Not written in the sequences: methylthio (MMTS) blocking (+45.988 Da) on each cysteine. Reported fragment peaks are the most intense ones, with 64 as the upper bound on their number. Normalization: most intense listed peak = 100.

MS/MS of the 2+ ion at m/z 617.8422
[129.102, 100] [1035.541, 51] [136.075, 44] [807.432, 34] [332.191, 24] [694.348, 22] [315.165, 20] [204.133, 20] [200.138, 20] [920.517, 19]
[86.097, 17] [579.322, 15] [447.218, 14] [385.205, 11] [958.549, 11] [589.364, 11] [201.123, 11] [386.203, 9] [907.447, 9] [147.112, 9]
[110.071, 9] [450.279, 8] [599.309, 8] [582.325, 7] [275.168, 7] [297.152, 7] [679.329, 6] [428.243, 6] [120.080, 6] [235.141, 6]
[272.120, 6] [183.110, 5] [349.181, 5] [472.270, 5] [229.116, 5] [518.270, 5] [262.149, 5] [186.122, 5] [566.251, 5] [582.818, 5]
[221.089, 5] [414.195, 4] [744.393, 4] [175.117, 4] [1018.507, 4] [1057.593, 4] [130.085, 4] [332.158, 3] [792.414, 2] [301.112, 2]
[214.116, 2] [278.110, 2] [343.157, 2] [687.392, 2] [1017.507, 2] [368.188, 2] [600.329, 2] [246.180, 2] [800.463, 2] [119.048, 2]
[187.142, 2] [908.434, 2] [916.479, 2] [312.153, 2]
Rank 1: AKDILDEFRK (confident, 99%)
Chemical formula: C55H91N15O17
Monoisotopic mass: 1233.6717 Da
Explained intensity: 55%
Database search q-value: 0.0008
Protein match: Elongation factor 3A (YEF3, P16521)
Location: 400-409
Protein's organism: Saccharomyces cerevisiae
Annotation: 86.10 [Imm-L/I] | 120.08 [Imm-F] | 129.10 [y1-H2O] | 130.09 [y1-NH3] | 147.11 [y1] | 183.11 [b2-NH3] | 200.14 [b2] | 297.15 [b3-H2O] | 315.17 [b3] | 428.24 [b4] | 450.28 [y3] | 518.27 [y8 2+] | 579.32 [y4] | 582.33 [y9 2+] | 694.35 [y5] | 807.43 [y6] | 920.52 [y7] | 1018.51 [y8-NH3] | 1035.54 [y8]

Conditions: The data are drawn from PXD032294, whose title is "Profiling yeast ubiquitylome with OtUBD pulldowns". Derived from Saccharomyces cerevisiae. Digestion of the proteins employed trypsin. Instrument: Q Exactive.